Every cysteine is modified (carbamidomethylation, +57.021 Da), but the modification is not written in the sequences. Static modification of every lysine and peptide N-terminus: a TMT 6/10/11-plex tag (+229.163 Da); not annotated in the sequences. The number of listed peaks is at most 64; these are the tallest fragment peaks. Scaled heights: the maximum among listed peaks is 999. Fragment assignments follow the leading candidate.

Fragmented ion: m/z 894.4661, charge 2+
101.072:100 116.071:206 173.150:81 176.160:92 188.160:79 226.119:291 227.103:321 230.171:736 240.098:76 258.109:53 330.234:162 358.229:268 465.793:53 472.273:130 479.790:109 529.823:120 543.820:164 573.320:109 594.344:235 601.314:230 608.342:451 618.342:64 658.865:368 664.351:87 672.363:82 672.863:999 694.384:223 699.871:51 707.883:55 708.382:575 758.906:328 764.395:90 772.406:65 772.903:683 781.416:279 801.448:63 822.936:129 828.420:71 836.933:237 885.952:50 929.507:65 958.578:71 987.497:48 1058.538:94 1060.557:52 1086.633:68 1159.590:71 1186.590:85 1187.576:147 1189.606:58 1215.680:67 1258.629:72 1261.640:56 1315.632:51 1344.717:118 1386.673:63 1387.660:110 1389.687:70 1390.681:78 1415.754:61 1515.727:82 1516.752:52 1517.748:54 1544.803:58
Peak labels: 116.071 y1 +P | 358.229 b1 +Q | 472.273 b2 +N | 601.314 b3 +E | 958.578 b4 +K | 1086.633 b5 +Q | 543.820 b5²⁺ | 1215.680 b6 +E | 608.342 b6²⁺ | 1344.717 b7 +E | 672.863 b7²⁺ | 1415.754 b8 +A | 708.382 b8²⁺ | 1544.803 b9 +E | 772.903 b9²⁺ | 836.933 b10²⁺ +Q | 226.119 y2-H2O | 227.103 y2-NH3 | 664.351 b7-NH3²⁺ | 699.871 b8-NH3²⁺ | 764.395 b9-NH3²⁺ | 828.420 b10-NH3²⁺ | 330.234 a1 | 573.320 a3 | 885.952 p-NH3²⁺ | 240.098 int QE-H2O | 258.109 int QE | 101.072 imm(Q) | 230.171 cleaved tag
Possible identities: {"QNEKQEEAEQP": 0.99}
Molecular formula: C69[13C]8H124N18[15N]2O28
Monoisotopic mass: 1786.9103 Da
Error: +4.1 ppm
Cleavages seen: 10 of 10
Protein match: Protein preY, mitochondrial (Pyurf, Q9D1C3)
Position in protein: 102-112
Taxon: Mus musculus
Order taken from the database: none

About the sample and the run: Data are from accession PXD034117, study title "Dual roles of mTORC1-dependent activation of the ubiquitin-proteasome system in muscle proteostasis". The sample material stems from Mus musculus. Sample conditions: material: skeletal muscle. Proteins were subjected to digestion with trypsin. The experiment used Q Exactive HF as its mass spectrometer.